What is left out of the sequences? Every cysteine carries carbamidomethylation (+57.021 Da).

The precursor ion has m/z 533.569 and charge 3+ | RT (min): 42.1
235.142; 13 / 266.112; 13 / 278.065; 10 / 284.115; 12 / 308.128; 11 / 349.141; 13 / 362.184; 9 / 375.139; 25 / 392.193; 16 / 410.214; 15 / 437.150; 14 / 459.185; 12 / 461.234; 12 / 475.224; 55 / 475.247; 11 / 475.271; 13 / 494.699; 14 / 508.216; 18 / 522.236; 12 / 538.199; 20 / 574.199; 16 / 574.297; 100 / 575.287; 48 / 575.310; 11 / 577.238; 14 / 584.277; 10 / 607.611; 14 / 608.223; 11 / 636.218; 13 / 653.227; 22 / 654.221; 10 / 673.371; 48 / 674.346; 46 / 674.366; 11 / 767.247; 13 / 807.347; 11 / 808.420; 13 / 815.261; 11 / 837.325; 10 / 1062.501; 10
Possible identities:
1. DCVYDLCVVNGER | 99%
Molecular formula: C65H103N19O24S2; Source protein: Fc gamma binding protein (FCGBP, A0A8D1ZJ65); Organism: Sus scrofa; Precursor neutral mass: 1597.685 Da; Order not fixed by the main ion series: D1-V3, L6-C7, N10-R13
Ions assigned: 574.297 is y5+, 475.224 is y4+, 673.371 is y6+, 375.139 is b3+, 653.227 is b5+, 538.199 is b4+

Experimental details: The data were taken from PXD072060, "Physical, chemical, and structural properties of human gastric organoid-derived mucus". The study's record names Homo sapiens and Sus scrofa domesticus. The digest was prepared with trypsin. The instrument in this experiment was Bruker Daltonics timsTOF series.